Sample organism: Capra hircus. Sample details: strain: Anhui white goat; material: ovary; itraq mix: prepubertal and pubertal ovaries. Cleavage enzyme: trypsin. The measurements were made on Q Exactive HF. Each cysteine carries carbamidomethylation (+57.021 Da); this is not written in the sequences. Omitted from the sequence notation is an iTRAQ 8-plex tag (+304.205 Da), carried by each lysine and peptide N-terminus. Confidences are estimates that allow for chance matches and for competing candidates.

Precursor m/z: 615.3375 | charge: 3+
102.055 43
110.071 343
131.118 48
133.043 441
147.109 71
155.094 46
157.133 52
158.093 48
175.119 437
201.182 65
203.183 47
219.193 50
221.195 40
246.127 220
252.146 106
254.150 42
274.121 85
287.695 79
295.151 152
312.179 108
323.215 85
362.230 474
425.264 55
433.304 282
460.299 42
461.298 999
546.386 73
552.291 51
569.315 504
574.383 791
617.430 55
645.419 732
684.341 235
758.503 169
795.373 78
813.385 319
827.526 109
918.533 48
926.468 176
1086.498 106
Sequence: GVIALCIEDGSIHR (prob. 99%)
PTMs: only the fixed ones
Monoisotopic mass: 1842.9929 Da
Intensity explained: 89%
Backbone bonds with an ion: 12 of 13
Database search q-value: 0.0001
Measured neutral mass: 1842.991 Da
Order not fixed by the main ion series: G10-S11
Peak annotations:
102.055 → imm E
110.071 → imm H
133.043 → imm C(cam)
158.093 → y1-NH3
175.119 → y1
246.127 → internal LC-CO
274.121 → internal LC
295.151 → y2-NH3
312.179 → y2
362.230 → b1
425.264 → y3
433.304 → a2
461.298 → b2
546.386 → a3
552.291 → y5-NH3
569.315 → y5
574.383 → b3
617.430 → a4
645.419 → b4
684.341 → y6
758.503 → b5
795.373 → y7-H2O
813.385 → y7
918.533 → b6
926.468 → y8
1086.498 → y9